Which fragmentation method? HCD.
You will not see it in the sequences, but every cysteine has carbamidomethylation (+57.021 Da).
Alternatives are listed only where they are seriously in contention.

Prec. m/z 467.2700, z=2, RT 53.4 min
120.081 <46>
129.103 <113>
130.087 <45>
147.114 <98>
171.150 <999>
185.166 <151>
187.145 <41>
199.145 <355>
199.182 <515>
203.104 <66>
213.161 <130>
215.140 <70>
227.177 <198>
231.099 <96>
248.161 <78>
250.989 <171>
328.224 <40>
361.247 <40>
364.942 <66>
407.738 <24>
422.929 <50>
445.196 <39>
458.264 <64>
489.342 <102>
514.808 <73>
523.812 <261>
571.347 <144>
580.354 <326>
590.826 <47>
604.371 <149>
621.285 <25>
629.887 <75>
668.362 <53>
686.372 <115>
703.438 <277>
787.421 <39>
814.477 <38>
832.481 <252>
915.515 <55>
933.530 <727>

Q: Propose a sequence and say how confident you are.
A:
  TEVDKLTK (confidence 0.99)

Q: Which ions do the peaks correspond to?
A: {"933.530": "precursor", "703.438": "y6", "832.481": "y7", "604.371": "y5", "686.372": "b6", "129.103": "y1-H2O", "489.342": "y4", "147.114": "y1", "231.099": "b2", "248.161": "y2", "203.104": "a2", "458.264": "precursor-H2O^2", "668.362": "b6-H2O", "130.087": "y1-NH3", "361.247": "y3", "787.421": "b7", "445.196": "b4", "814.477": "y7-H2O", "407.738": "y7-H2O^2"}

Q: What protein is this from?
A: Replication factor C subunit 3 (RFC3, P40938), residues 135 to 142.

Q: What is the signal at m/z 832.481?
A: Identity of m/z 832.481: y7 - the last 7 residues (EVDKLTK), charge 1+.